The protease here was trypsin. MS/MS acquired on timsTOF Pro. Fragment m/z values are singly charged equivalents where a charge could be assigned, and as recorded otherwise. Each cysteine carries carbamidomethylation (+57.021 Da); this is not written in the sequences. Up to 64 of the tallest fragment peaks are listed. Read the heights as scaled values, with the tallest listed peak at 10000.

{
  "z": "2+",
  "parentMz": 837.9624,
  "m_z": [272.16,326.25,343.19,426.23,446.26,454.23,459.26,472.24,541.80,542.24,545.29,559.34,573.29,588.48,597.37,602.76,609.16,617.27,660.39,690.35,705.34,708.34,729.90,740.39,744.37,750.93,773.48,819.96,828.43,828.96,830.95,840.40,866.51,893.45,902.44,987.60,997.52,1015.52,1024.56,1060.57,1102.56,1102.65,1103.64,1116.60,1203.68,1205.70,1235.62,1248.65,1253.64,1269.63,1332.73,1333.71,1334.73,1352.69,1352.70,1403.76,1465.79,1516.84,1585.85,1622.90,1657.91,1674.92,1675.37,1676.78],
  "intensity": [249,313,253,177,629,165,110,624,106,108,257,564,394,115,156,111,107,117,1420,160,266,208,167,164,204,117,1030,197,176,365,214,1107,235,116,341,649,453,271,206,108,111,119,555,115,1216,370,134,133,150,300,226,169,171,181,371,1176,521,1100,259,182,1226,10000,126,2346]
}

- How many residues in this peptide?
  Peptide length = 15 residues.

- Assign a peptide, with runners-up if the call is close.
  - ASLAETDK[hydroxyisobutyryl]ITLEVAK	fairly high, 90%

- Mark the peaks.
  m/z 446.26: y4+
m/z 559.34: y5+
m/z 660.39: y6+
m/z 773.48: y7+
m/z 987.60: y8+
m/z 1102.65: y9+
m/z 1203.68: y10+
m/z 1332.73: y11+
m/z 1403.76: y12+
m/z 1516.84: y13+
m/z 272.16: b3+
m/z 472.24: b5+
m/z 573.29: b6+
m/z 902.44: b8+
m/z 1015.52: b9+
m/z 1116.60: b10+
m/z 1585.85: y14-H2O+
m/z 454.23: b5-H2O+
m/z 997.52: b9-H2O+
m/z 828.96: p-H2O++
m/z 1674.92: p+